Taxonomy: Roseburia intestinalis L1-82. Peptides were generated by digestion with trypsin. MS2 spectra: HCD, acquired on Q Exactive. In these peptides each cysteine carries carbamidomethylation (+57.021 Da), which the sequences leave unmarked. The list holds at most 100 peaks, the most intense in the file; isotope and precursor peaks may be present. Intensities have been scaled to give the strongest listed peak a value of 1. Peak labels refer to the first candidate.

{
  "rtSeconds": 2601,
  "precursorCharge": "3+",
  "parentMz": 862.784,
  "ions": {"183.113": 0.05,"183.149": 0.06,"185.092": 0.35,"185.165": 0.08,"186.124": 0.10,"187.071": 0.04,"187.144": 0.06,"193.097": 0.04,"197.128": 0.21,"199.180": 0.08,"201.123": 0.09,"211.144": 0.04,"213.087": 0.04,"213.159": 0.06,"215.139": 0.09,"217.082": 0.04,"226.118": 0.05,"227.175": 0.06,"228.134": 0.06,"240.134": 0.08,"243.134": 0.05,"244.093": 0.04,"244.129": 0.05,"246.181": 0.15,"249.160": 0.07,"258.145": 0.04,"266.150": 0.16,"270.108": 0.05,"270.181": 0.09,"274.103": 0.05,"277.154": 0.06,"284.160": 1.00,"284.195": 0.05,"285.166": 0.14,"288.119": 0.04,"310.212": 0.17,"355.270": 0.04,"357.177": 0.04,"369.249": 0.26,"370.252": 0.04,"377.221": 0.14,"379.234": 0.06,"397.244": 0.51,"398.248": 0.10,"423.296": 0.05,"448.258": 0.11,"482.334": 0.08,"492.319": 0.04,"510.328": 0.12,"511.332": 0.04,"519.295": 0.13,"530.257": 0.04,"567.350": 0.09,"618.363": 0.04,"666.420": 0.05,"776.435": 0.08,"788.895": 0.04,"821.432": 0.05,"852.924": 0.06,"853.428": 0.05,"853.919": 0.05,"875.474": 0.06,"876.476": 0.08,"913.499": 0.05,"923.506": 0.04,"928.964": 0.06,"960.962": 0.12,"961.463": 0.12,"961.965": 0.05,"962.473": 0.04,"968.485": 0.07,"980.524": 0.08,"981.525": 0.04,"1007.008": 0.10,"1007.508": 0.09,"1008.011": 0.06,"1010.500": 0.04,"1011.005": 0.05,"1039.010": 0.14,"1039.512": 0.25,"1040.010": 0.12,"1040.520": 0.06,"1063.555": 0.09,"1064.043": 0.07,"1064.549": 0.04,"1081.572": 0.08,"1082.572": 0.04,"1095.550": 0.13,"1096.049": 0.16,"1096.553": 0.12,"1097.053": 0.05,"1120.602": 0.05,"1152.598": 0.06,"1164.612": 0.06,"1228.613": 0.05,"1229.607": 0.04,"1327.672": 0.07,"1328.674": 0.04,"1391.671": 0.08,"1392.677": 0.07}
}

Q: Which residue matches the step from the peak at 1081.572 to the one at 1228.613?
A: The gap comes to 147.041. The residue that fits is methionine (M) with oxidation, residue mass 147.035.

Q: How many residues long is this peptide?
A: A total of 26 residues.

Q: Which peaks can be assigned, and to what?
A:
284.160,b3
397.244,b4
185.092,b2
369.249,a4
1039.512,y21 2+ isotope
197.128,internal PV
310.212,internal PVI
1096.049,y22 2+ isotope
266.150,b3-H2O
246.181,y2
1039.010,y21 2+
377.221,y3
285.166,b3 isotope
1095.550,y22 2+
519.295,y5
961.463,y19 2+ isotope
1040.010,y21 2+ 2nd isotope
960.962,y19 2+
1096.553,y22 2+ 2nd isotope
510.328,b5
448.258,y4
186.124,internal GK
398.248,b4 isotope
1007.008,y21-CH4SO 2+
1007.508,y21-CH4SO 2+ isotope
270.181,internal LGV
1063.555,y11-H2O
201.123,internal TV
567.350,b6
1081.572,y11
240.134,internal GTV-H2O
199.180,internal IL-CO
1391.671,y13
980.524,y10
482.334,a5
776.435,y8
185.165,internal VI-CO
1392.677,y13 isotope
1327.672,y13-CH4SO
227.175,internal IL
1164.612,y12-CH4SO
379.234,b4-H2O
1008.011,y21-CH4SO 2+ 2nd isotope
928.964,y19-CH4SO 2+
852.924,y17 2+
1040.520,y21 2+ 3rd isotope
213.159,internal VI
853.428,y17 2+ isotope
1011.005,y20 2+ isotope
423.296,internal PVIL
961.965,y19 2+ 2nd isotope
284.195,internal ILG
666.420,b7
274.103,internal SEG
1097.053,y22 2+ 3rd isotope
1228.613,y12
183.113,internal TV-H2O
226.118,internal GVS-H2O
244.129,internal GVS
258.145,internal GTV
923.506,y9
492.319,b5-H2O
788.895,y15 2+
217.082,internal SE
1064.549,y11-H2O isotope
511.332,b5 isotope
370.252,a4 isotope
1328.674,y13-CH4SO isotope
618.363,y6
981.525,y10 isotope
1082.572,y11 isotope
1229.607,y12 isotope
962.473,y19 2+ 3rd isotope
187.071,internal EG
1010.500,y20 2+

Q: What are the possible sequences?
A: SPVILGVSEGAGKYM[+15.9949]TGFGTVAAMVK 99%

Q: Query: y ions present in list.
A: y2, y3, y4, y5, y6, y8, y9, y10, y11, y12, y13, y15, y17, y19, y20, y21 and y22.

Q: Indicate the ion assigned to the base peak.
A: The peak at m/z 284.160 comes from b3, that is, the first 3 residues (SPV), charge 1+.

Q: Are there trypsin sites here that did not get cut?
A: 1 missed: after K13.

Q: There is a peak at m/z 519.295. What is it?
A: Ion y5 is the peak at m/z 519.295: the last 5 residues (AAMVK), charge 1+.